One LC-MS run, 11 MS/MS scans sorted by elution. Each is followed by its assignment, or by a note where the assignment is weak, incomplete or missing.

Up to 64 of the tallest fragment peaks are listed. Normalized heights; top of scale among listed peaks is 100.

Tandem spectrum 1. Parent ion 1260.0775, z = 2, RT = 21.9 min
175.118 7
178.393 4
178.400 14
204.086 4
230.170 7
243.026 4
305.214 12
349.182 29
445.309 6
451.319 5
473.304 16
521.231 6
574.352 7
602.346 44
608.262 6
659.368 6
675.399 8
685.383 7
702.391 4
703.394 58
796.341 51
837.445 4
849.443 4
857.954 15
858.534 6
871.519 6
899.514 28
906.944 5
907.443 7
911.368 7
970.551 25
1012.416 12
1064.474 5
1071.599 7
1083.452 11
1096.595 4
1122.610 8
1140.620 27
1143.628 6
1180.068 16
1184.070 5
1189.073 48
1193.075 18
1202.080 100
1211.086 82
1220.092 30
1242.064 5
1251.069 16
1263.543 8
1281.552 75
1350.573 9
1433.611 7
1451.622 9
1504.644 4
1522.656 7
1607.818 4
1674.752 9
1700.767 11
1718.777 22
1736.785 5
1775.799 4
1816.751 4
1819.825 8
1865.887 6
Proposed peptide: [TMTpro]-PAETPVATS[Phospho]PTATDSTSGDSSR, probability 0.99
Source protein: UV excision repair protein RAD23 homolog B (RAD23B, P54727)
Peak identities:
| m/z | ion |
|---|---|
| 175.118 | y1 |
| 305.214 | tag ion |
| 349.182 | y3 |
| 445.309 | a2 |
| 473.304 | b2 |
| 521.231 | y5 |
| 574.352 | a3 |
| 602.346 | b3 |
| 608.262 | y6 |
| 675.399 | a4 |
| 685.383 | b4-H2O |
| 703.394 | b4 |
| 796.341 | y8 |
| 871.519 | a6 |
| 899.514 | b6 |
| 911.368 | y9 |
| 970.551 | b7 |
| 1012.416 | y10 |
| 1071.599 | b8 |
| 1083.452 | y11 |
| 1140.620 | b9-H3PO4 |
| 1211.086 | parent-H3PO4 2+ |
| 1251.069 | parent-H2O 2+ |
| 1263.543 | y13-H2O |
| 1281.552 | y13 |
| 1350.573 | y14-H3PO4 |
| 1451.622 | y15-H3PO4 |
| 1522.656 | y16-H3PO4 |
| 1718.777 | y18-H3PO4 |
| 1816.751 | y18 |
| 1819.825 | y19-H3PO4 |

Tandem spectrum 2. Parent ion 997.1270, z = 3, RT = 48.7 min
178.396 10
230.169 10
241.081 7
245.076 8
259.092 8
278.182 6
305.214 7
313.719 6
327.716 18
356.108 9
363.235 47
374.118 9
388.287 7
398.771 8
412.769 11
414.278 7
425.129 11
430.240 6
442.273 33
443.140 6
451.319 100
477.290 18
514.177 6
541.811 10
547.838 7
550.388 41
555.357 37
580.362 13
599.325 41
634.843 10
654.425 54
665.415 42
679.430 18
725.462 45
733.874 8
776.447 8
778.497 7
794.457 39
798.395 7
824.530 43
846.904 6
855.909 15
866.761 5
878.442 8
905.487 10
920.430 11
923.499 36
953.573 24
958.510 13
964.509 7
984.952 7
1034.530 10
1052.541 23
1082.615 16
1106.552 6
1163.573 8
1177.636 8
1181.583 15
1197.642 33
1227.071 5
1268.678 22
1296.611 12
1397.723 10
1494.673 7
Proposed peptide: [TMTpro]-HLVAVEEDAES[Phospho]EDEEEEDVK[TMTpro], probability 0.99
Source protein: Nucleophosmin (NPM1, P06748)
Peak identities:
| m/z | ion |
|---|---|
| 241.081 | EE-H2O internal |
| 245.076 | ED internal |
| 259.092 | EE internal |
| 278.182 | b2 2+ |
| 305.214 | tag ion |
| 327.716 | b3 2+ |
| 356.108 | EED-H2O internal |
| 363.235 | b4 2+ |
| 374.118 | EED internal |
| 412.769 | b5 2+ |
| 414.278 | a1 |
| 442.273 | b1 |
| 451.319 | y1 |
| 477.290 | b6 2+ |
| 541.811 | b7 2+ |
| 550.388 | y2 |
| 555.357 | b2 |
| 599.325 | b8 2+ |
| 634.843 | b9 2+ |
| 654.425 | b3 |
| 665.415 | y3 |
| 725.462 | b4 |
| 733.874 | b11-H3PO4 2+ |
| 776.447 | y4-H2O |
| 794.457 | y4 |
| 798.395 | b12-H3PO4 2+ |
| 824.530 | b5 |
| 855.909 | b13-H3PO4 2+ |
| 905.487 | y5-H2O |
| 920.430 | b14-H3PO4 2+ |
| 923.499 | y5 |
| 953.573 | b6 |
| 984.952 | b15-H3PO4 2+ |
| 1034.530 | y6-H2O |
| 1052.541 | y6 |
| 1082.615 | b7 |
| 1163.573 | y7-H2O |
| 1181.583 | y7 |
| 1197.642 | b8 |
| 1268.678 | b9 |
| 1296.611 | y8 |
| 1397.723 | b10 |
| 1494.673 | y10-H3PO4 |

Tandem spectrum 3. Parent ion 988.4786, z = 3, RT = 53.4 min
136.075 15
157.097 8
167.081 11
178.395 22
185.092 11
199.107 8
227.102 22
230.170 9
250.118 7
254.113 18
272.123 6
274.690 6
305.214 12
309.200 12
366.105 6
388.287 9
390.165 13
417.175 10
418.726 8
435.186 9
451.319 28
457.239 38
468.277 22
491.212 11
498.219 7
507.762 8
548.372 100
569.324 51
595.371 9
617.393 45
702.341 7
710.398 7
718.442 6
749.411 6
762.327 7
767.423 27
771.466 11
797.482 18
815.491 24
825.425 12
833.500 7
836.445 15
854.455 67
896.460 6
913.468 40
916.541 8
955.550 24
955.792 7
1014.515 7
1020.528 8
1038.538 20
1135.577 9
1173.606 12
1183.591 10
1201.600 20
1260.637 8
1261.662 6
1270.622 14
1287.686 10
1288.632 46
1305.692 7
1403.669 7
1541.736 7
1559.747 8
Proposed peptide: [TMTpro]-YTPTSPSYSPSSPEYTPTS[Phospho]PK[TMTpro] picked at isotope +1, probability 0.99
Source protein: DNA-directed RNA polymerase II subunit RPB1 (POLR2A, P24928)
Peak identities:
| m/z | ion |
|---|---|
| 136.075 | imm. Y |
| 157.097 | SP-CO internal |
| 167.081 | SP-H2O internal |
| 185.092 | SP internal |
| 199.107 | TP internal |
| 227.102 | PE internal |
| 254.113 | SPS-H2O internal |
| 272.123 | SPS internal |
| 274.690 | y2 2+ |
| 305.214 | tag ion |
| 309.200 | y3-H3PO4 2+ |
| 366.105 | PTS[Phospho] internal |
| 390.165 | PEY internal |
| 435.186 | SPSY internal |
| 451.319 | y1 |
| 457.239 | y5 2+ |
| 468.277 | b1 |
| 491.212 | PEYT internal |
| 498.219 | PSSPE internal |
| 507.762 | y6 2+ |
| 548.372 | y2 |
| 569.324 | b2 |
| 617.393 | y3-H3PO4 |
| 702.341 | y9 2+ |
| 718.442 | y4-H3PO4 |
| 749.411 | b4-H2O |
| 767.423 | b4 |
| 815.491 | y5-H3PO4 |
| 836.445 | b5-H2O |
| 854.455 | b5 |
| 913.468 | y5 |
| 916.541 | y6-H3PO4 |
| 1014.515 | y6 |
| 1020.528 | b7-H2O |
| 1038.538 | b7 |
| 1173.606 | a8 |
| 1183.591 | b8-H2O |
| 1201.600 | b8 |
| 1260.637 | a9 |
| 1270.622 | b9-H2O |
| 1288.632 | b9 |
| 1305.692 | y9-H3PO4 |
| 1403.669 | y9 |
| 1541.736 | b12-H2O |
| 1559.747 | b12 |

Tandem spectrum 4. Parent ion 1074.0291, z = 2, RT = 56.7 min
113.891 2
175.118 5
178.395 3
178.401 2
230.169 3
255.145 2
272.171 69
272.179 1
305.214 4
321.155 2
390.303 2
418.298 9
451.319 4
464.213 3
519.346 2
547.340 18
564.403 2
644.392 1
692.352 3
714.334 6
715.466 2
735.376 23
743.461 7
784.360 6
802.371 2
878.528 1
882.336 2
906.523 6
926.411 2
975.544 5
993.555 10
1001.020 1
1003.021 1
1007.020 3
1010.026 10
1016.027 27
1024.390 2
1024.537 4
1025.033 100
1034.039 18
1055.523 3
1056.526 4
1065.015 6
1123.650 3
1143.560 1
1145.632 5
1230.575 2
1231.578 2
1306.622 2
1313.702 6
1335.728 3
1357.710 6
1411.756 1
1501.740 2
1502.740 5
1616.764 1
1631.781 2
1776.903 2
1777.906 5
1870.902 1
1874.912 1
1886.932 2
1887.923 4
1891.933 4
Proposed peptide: [TMTpro]-LEPVYSPPGS[Phospho]PPPGDPR picked at isotope +1, probability 0.98
Source protein: Ribosomal protein S6 kinase alpha-4 (RPS6KA4, O75676)
Peak identities:
| m/z | ion |
|---|---|
| 175.118 | y1 |
| 255.145 | y2-NH3 |
| 272.171 | y2 |
| 305.214 | tag ion |
| 390.303 | a1 |
| 418.298 | b1 |
| 464.213 | PPPGD internal |
| 519.346 | a2 |
| 547.340 | b2 |
| 644.392 | b3 |
| 715.466 | a4 |
| 735.376 | y7 |
| 743.461 | b4 |
| 878.528 | a5 |
| 906.523 | b5 |
| 975.544 | b6-H2O |
| 993.555 | b6 |
| 1024.537 | parent-H3PO4 2+ |
| 1025.033 | parent-H3PO4 2+ 13C |
| 1055.523 | y11-H3PO4 |
| 1056.526 | y11-H3PO4 13C |
| 1065.015 | parent-NH3 2+ |
| 1313.702 | b10-H3PO4 |
| 1501.740 | y15-H3PO4 |
| 1502.740 | y15-H3PO4 13C |
| 1776.903 | b15-H3PO4 |
| 1777.906 | b15-H3PO4 13C |

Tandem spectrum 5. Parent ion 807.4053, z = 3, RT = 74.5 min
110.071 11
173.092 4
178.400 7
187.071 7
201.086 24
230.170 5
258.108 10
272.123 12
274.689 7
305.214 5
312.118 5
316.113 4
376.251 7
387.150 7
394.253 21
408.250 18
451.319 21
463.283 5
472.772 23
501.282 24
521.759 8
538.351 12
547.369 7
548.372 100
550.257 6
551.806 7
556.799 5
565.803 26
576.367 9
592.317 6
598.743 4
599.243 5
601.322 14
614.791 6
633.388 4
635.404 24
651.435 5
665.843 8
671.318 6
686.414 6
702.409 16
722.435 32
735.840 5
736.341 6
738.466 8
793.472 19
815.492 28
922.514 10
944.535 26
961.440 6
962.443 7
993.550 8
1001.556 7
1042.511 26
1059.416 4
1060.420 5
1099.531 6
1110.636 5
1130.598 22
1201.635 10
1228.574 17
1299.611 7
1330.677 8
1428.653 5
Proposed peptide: [TMTpro]-EDS[Phospho]DEVHLEELSLSK[TMTpro] picked at isotope +2, probability 0.85
Source protein: Lymphocyte-specific protein 1 (LSP1, P33241)
Peak identities:
| m/z | ion |
|---|---|
| 110.071 | imm. H |
| 305.214 | tag ion |
| 451.319 | y1 |
| 538.351 | y2 |
| 598.743 | b7 2+ |
| 599.243 | b7 2+ 13C |
| 651.435 | y3 |
| 738.466 | y4 |
| 961.440 | b6-H3PO4 |
| 962.443 | b6-H3PO4 13C |
| 1059.416 | b6 |
| 1060.420 | b6 13C |

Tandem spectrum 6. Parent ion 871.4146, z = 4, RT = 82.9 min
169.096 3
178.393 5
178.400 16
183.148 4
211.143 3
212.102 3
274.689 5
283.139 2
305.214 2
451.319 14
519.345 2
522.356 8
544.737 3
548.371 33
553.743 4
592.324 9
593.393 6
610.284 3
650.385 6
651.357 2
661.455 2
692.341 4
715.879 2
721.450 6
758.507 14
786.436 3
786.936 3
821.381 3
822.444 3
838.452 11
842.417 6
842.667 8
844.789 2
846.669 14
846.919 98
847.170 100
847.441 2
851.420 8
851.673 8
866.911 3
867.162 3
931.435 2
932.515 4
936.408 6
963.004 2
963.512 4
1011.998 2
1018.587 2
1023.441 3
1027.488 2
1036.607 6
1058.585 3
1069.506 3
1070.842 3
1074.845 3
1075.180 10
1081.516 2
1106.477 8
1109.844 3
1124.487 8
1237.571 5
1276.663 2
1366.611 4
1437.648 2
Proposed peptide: [TMTpro]-EEEEDSTIEASDQVSDDT[Phospho]VEMPLPK[TMTpro] picked at isotope +1, probability 0.30; alternatively [TMTpro]-EEEEDSTIEAS[Phospho]DQVSDDTVEMPLPK[TMTpro] picked at isotope +1, probability 0.30; alternatively [TMTpro]-EEEEDSTIEASDQVS[Phospho]DDTVEMPLPK[TMTpro] picked at isotope +1, probability 0.30
Too few site-determining ions to place the modification firmly.
Source protein: Nucleoprotein TPR (TPR, P12270)
Peak identities for the first candidate:
| m/z | ion |
|---|---|
| 274.689 | y2 2+ |
| 305.214 | tag ion |
| 451.319 | y1 |
| 548.371 | y2 |
| 661.455 | y3 |
| 692.341 | b3 |
| 715.879 | y10-H3PO4 2+ |
| 758.507 | y4 |
| 821.381 | b4 |
| 936.408 | b5 |
| 1018.587 | y6 |
| 1023.441 | b6 |
| 1106.477 | b7-H2O |
| 1124.487 | b7 |
| 1237.571 | b8 |
| 1366.611 | b9 |
| 1437.648 | b10 |

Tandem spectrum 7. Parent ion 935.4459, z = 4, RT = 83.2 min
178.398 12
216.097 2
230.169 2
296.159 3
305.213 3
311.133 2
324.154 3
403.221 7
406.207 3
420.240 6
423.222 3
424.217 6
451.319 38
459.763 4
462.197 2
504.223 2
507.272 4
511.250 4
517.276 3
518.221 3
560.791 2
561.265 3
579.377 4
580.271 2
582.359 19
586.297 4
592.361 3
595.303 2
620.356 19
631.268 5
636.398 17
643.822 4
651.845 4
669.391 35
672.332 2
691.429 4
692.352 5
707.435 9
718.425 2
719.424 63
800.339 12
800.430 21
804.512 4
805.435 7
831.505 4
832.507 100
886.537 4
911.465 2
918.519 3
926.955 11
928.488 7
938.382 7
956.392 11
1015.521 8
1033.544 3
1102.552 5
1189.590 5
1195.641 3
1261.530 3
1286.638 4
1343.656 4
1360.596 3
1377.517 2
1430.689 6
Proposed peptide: [TMTpro]-DSLVLPPTQSSSDSS[Phospho]PPEVSGPSSSQMSMK[TMTpro] picked at isotope +1, probability 0.30; alternatively [TMTpro]-DSLVLPPTQ[Deamidated]SSSDS[Phospho]SPPEVSGPSSSQMSMK[TMTpro], probability 0.20; alternatively [TMTpro]-DSLVLPPTQSS[Phospho]SDSSPPEVSGPSSSQMSMK[TMTpro] picked at isotope +1, probability 0.10; alternatively [TMTpro]-DSLVLPPTQS[Phospho]SSDSSPPEVSGPSSSQMSMK[TMTpro] picked at isotope +1, probability 0.10
Peak identities for the first candidate:
| m/z | ion |
|---|---|
| 216.097 | QS internal |
| 296.159 | PPT internal |
| 305.213 | tag ion |
| 324.154 | PPE internal |
| 420.240 | b1 |
| 423.222 | PPEV internal |
| 424.217 | PPTQ internal |
| 451.319 | y1 |
| 507.272 | b2 |
| 511.250 | PPTQS internal |
| 582.359 | y2 |
| 592.361 | a3 |
| 620.356 | b3 |
| 643.822 | y9 2+ |
| 669.391 | y3 |
| 672.332 | y10 2+ |
| 691.429 | a4 |
| 719.424 | b4 |
| 800.430 | y4 |
| 804.512 | a5 |
| 832.507 | b5 |
| 911.465 | y5-NH3 |
| 926.955 | y15 2+ |
| 928.488 | y5 |
| 1015.521 | y6 |
| 1102.552 | y7 |
| 1189.590 | y8 |
| 1286.638 | y9 |
| 1343.656 | y10 |
| 1430.689 | y11 |

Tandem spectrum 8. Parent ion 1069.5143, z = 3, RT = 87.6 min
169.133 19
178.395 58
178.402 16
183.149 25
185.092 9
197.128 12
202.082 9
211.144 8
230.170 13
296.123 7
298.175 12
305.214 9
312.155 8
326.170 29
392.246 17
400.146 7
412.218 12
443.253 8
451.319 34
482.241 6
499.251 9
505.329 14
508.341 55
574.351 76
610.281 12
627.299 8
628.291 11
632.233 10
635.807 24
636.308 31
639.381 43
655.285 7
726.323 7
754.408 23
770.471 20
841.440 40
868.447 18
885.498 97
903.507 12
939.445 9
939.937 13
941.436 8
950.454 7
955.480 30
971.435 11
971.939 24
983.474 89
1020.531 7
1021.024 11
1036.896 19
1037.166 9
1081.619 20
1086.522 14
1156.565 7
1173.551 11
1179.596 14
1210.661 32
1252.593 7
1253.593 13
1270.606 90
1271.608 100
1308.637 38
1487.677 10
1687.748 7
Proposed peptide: [TMTpro]-SLS[Phospho]PVDPVEPISNSEPSMNSDMGK[TMTpro] picked at isotope +1, probability 0.98
Source protein: Vezatin (VEZT, Q9HBM0)
Peak identities:
| m/z | ion |
|---|---|
| 169.133 | PV-CO internal |
| 183.149 | PI-CO internal |
| 185.092 | PS internal |
| 197.128 | PV internal |
| 202.082 | SN internal |
| 211.144 | PI internal |
| 298.175 | PIS internal |
| 305.214 | tag ion |
| 312.155 | PVD internal |
| 326.170 | PVE internal |
| 392.246 | b1 |
| 412.218 | y5-H2O 2+ |
| 451.319 | y1 |
| 499.251 | PISNS internal |
| 505.329 | b2 |
| 508.341 | y2 |
| 574.351 | b3-H3PO4 |
| 627.299 | y9-NH3 2+ |
| 628.291 | PISNSE internal |
| 632.233 | PSMNSD internal |
| 635.807 | y9 2+ |
| 636.308 | y9 2+ 13C |
| 639.381 | y3 |
| 754.408 | y4 |
| 770.471 | b5-H3PO4 |
| 841.440 | y5 |
| 868.447 | b5 |
| 885.498 | b6-H3PO4 |
| 955.480 | y6 |
| 983.474 | b6 |
| 1081.619 | b8-H3PO4 |
| 1086.522 | y7 |
| 1173.551 | y8 |
| 1179.596 | b8 |
| 1210.661 | b9-H3PO4 |
| 1252.593 | y9-H2O |
| 1253.593 | y9-H2O 13C |
| 1270.606 | y9 |
| 1271.608 | y9 13C |
| 1308.637 | b9 |
| 1687.748 | y13 |

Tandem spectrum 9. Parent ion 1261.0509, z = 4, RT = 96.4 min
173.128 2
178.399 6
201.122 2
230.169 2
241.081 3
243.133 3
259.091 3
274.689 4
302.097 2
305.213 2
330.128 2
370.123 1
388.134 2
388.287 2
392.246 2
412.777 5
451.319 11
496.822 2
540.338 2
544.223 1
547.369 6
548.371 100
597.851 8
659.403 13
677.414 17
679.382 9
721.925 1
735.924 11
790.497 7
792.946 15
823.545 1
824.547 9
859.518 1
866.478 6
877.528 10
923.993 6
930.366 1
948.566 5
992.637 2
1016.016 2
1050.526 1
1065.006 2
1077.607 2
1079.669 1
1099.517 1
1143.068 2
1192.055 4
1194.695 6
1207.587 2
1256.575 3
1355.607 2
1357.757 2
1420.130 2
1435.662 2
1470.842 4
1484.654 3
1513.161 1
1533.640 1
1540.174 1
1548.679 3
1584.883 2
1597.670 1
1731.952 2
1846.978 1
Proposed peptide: [TMTpro]-SK[TMTpro]PASDYLNFDS[Phospho]DS[Phospho]GQES[Phospho]EEEGAGEDLEEEASLEPK[TMTpro], probability 0.98
Source protein: Probable RNA-binding protein 19 (RBM19, Q9Y4C8)
Peak identities:
| m/z | ion |
|---|---|
| 173.128 | SL-CO internal |
| 201.122 | SL internal |
| 241.081 | EE-H2O internal |
| 243.133 | LE internal |
| 259.091 | EE internal |
| 274.689 | y2 2+ |
| 302.097 | GED internal |
| 305.213 | tag ion |
| 330.128 | EEA internal |
| 370.123 | EEE-H2O internal |
| 388.134 | EEE internal |
| 392.246 | b1 |
| 412.777 | b2 2+ |
| 451.319 | y1 |
| 496.822 | b4 2+ |
| 540.338 | b5 2+ |
| 548.371 | y2 |
| 597.851 | b6 2+ |
| 659.403 | y3-H2O |
| 677.414 | y3 |
| 679.382 | b7 2+ |
| 735.924 | b8 2+ |
| 790.497 | y4 |
| 792.946 | b9 2+ |
| 824.547 | b2 |
| 859.518 | y5-H2O |
| 866.478 | b10 2+ |
| 877.528 | y5 |
| 923.993 | b11 2+ |
| 948.566 | y6 |
| 992.637 | b4 |
| 1016.016 | b13-H3PO4 2+ |
| 1065.006 | b13 2+ |
| 1077.607 | y7 |
| 1079.669 | b5 |
| 1099.517 | b14-H3PO4 2+ |
| 1192.055 | b16-H3PO4 2+ |
| 1194.695 | b6 |
| 1256.575 | b17-H3PO4 2+ |
| 1357.757 | b7 |
| 1470.842 | b8 |
| 1533.640 | b21-H3PO4 2+ |
| 1584.883 | b9 |
| 1597.670 | b23-H3PO4 2+ |
| 1731.952 | b10 |
| 1846.978 | b11 |

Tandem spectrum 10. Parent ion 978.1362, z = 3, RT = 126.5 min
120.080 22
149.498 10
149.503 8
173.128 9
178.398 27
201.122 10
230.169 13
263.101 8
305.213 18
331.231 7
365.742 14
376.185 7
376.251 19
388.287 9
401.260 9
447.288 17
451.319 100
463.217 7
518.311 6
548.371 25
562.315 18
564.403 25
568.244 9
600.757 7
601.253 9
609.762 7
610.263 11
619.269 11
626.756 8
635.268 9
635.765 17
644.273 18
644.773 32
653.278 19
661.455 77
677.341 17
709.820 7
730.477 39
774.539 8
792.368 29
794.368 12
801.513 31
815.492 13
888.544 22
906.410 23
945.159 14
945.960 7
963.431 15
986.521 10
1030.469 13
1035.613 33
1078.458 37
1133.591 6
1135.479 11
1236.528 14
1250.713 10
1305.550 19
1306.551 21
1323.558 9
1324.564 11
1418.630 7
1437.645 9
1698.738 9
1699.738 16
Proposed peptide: [TMTpro]-AADDDNGDGTSLFDVFSAS[Phospho]PLK[TMTpro] picked at isotope +2, probability 0.99
Source protein: CASP8-associated protein 2 (CASP8AP2, Q9UKL3)
Peak identities:
| m/z | ion |
|---|---|
| 120.080 | imm. F |
| 173.128 | SL-CO internal |
| 201.122 | SL internal |
| 263.101 | FD internal |
| 305.213 | tag ion |
| 331.231 | y3 2+ |
| 365.742 | y4-H3PO4 2+ |
| 376.185 | LFD internal |
| 376.251 | b1 |
| 401.260 | y5-H3PO4 2+ |
| 447.288 | b2 |
| 451.319 | y1 |
| 463.217 | SLFD internal |
| 518.311 | y7-H3PO4 2+ |
| 562.315 | b3 |
| 564.403 | y2 |
| 661.455 | y3 |
| 677.341 | b4 |
| 730.477 | y4-H3PO4 |
| 792.368 | b5 |
| 801.513 | y5-H3PO4 |
| 888.544 | y6-H3PO4 |
| 906.410 | b6 |
| 963.431 | b7 |
| 986.521 | y6 |
| 1035.613 | y7-H3PO4 |
| 1078.458 | b8 |
| 1133.591 | y7 |
| 1135.479 | b9 |
| 1236.528 | b10 |
| 1305.550 | b11-H2O |
| 1306.551 | b11-H2O 13C |
| 1323.558 | b11 |
| 1324.564 | b11 13C |
| 1418.630 | b12-H2O |
| 1698.738 | b14 |
| 1699.738 | b14 13C |

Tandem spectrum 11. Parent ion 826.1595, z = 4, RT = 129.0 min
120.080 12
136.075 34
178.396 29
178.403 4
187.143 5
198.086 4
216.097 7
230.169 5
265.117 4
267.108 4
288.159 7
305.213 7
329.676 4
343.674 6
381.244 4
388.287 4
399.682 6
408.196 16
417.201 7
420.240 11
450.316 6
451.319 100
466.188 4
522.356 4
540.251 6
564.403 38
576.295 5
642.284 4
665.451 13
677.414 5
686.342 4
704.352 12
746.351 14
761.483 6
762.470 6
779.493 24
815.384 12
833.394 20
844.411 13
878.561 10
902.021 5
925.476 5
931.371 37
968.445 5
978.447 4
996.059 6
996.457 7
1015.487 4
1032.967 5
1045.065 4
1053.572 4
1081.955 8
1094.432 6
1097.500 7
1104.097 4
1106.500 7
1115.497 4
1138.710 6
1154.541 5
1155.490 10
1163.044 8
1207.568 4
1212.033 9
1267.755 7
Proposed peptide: [TMTpro]-DSS[Phospho]QEYTDSTGIDLHEFLVNTLK[TMTpro] picked at isotope +1, probability 0.55; alternatively [TMTpro]-DS[Phospho]SQEYTDSTGIDLHEFLVNTLK[TMTpro] picked at isotope +1, probability 0.40
Too few site-determining ions to place the modification firmly.
Peak identities for the first candidate:
| m/z | ion |
|---|---|
| 120.080 | imm. F |
| 136.075 | imm. Y |
| 198.086 | NT-H2O internal |
| 216.097 | NT internal |
| 265.117 | YT internal |
| 267.108 | HE internal |
| 305.213 | tag ion |
| 381.244 | y4-H2O 2+ |
| 420.240 | b1 |
| 451.319 | y1 |
| 564.403 | y2 |
| 576.295 | b3-H3PO4 |
| 665.451 | y3 |
| 704.352 | b4-H3PO4 |
| 761.483 | y4-H2O |
| 762.470 | y4-NH3 |
| 779.493 | y4 |
| 833.394 | b5-H3PO4 |
| 878.561 | y5 |
| 902.021 | y13 2+ |
| 931.371 | b5 |
| 968.445 | b15-H3PO4 2+ |
| 996.059 | y15 2+ |
| 996.457 | b6-H3PO4 |
| 1032.967 | b16-H3PO4 2+ |
| 1045.065 | y16-NH3 2+ |
| 1053.572 | y16 2+ |
| 1081.955 | b16 2+ |
| 1094.432 | b6 |
| 1097.500 | b7-H3PO4 |
| 1104.097 | y17 2+ |
| 1106.500 | b17-H3PO4 2+ |
| 1138.710 | y7 |
| 1155.490 | b17 2+ |
| 1163.044 | b18-H3PO4 2+ |
| 1212.033 | b18 2+ |
| 1267.755 | y8 |

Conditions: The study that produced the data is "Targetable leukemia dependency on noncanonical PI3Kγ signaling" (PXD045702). The sample was sourced from Homo sapiens. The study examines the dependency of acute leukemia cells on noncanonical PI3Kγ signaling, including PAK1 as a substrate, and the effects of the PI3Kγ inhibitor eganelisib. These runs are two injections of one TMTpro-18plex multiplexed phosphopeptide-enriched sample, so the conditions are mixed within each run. Experimental condition: extract: phosphopeptide enrichment (Fe-NTA). The proteins had been digested by trypsin. Instrument = Orbitrap Fusion Lumos; fragmentation = HCD.